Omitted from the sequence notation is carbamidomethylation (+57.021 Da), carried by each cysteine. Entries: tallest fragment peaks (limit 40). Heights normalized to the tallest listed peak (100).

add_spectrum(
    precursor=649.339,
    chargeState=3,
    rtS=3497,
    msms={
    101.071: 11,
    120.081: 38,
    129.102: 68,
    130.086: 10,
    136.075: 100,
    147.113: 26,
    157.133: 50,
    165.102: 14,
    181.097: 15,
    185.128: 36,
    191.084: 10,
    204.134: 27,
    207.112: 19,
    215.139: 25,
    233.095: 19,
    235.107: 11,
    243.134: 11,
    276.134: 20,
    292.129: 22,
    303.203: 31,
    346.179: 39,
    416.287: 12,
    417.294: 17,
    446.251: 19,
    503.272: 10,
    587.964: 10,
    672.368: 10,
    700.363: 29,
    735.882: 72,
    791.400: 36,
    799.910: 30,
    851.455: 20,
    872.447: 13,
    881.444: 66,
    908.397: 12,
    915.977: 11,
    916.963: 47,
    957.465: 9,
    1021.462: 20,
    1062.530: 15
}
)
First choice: LAYQAGNLDKAESYFKK 50%; or LAYQAGNIDKAESYFKK 50%
Mass alone cannot separate the I and L versions.
Fragment ions (best match):
101.071 immonium Q
120.081 immonium F
129.102 y1-H2O
130.086 y1-NH3
136.075 immonium Y
147.113 y1
157.133 a2
185.128 b2
207.112 internal-AY-CO
235.107 internal-AY
292.129 internal-YQ
587.964 y15+++
672.368 y5
700.363 y12++
735.882 y13++
791.400 y14-NH3++
799.910 y14++
872.447 y7
881.444 y15++
916.963 y16++

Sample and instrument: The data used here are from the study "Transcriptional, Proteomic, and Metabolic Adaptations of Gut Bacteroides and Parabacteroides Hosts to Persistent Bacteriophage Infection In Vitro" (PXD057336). enzyme=trypsin. Acquired on Orbitrap Exploris 480 with HCD.